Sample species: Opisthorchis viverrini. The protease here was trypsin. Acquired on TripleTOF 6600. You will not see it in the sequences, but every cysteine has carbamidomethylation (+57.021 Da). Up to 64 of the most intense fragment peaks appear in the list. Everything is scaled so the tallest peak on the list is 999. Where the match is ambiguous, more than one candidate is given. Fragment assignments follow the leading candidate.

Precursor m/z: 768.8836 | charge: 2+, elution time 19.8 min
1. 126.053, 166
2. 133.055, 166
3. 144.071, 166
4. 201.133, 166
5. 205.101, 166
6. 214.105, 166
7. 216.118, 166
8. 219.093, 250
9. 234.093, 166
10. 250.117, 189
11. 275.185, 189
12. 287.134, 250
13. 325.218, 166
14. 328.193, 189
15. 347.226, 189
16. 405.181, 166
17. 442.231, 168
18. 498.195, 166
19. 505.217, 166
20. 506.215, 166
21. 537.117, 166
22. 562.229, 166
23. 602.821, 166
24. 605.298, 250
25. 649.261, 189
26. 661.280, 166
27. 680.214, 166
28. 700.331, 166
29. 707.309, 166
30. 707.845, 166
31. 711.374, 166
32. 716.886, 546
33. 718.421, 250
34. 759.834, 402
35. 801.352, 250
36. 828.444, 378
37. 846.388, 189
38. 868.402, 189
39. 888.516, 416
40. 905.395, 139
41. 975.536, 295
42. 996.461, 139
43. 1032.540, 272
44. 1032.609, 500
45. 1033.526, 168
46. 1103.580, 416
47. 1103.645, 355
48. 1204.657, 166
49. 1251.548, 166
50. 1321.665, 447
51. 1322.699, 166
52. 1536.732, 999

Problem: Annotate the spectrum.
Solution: y3+ +LSK = 347.226, y8+ = 718.421, y10+ +GL = 888.516, y11+ +S = 975.536, y12+ +G = 1032.540, y13+ +A = 1103.580, y15+ +AM[+15.9949] = 1321.665, b3+ +SQA = 287.134, b5+ +M[+15.9949]A = 505.217, b6+ +G = 562.229, b7+ +S = 649.261, y16-NH3++ = 716.886, b9-H2O+ = 801.352, y12+ isotope = 1033.526

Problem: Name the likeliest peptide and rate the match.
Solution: SQAM[+15.9949]AGSGLGASGVLSK (confident)

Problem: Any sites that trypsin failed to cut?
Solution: The peptide contains none.

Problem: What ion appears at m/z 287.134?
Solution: m/z 287.134 is b3+: the first 3 residues (SQA), charge 1+.

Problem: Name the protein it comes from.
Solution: NAC domain protein (X801_08385, A0A1S8WMU2), residues 129 to 145 (other genes whose proteins hold it: 1).

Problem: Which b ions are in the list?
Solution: b3, b5, b6 and b7.